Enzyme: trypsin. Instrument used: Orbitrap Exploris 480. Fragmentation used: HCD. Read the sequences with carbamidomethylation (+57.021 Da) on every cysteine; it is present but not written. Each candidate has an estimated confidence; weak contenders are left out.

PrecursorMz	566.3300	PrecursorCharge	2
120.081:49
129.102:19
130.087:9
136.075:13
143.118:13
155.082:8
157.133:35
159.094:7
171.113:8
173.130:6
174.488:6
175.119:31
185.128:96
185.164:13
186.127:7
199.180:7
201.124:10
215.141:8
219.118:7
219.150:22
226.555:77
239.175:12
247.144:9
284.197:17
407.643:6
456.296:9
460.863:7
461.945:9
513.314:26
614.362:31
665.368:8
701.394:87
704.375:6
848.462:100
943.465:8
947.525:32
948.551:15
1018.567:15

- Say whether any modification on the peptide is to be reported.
  No, there is none to report.

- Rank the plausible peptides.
  LAVFSTGPAIR
P(correct): 99%

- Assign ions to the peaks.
  175.12: y1, 456.30: y4, 513.31: y5, 614.36: y6, 701.39: y7, 848.46: y8, 947.53: y9, 1018.57: y10, 185.13: b2, 284.20: b3, 157.13: a2, 143.12: internal AV-CO, 155.08: internal GP, 171.11: internal AV, 219.15: internal VF-CO, 247.14: internal VF, 120.08: imm F

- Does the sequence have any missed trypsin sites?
  None present.

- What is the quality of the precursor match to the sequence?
  Error +0.6 ppm vs. calculated m/z 566.3297.

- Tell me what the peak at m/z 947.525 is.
  m/z 947.525 is labelled y9, which refers to the last 9 residues (VFSTGPAIR), charge 1+.

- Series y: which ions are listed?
  y1, y4, y5, y6, y7, y8, y9 and y10.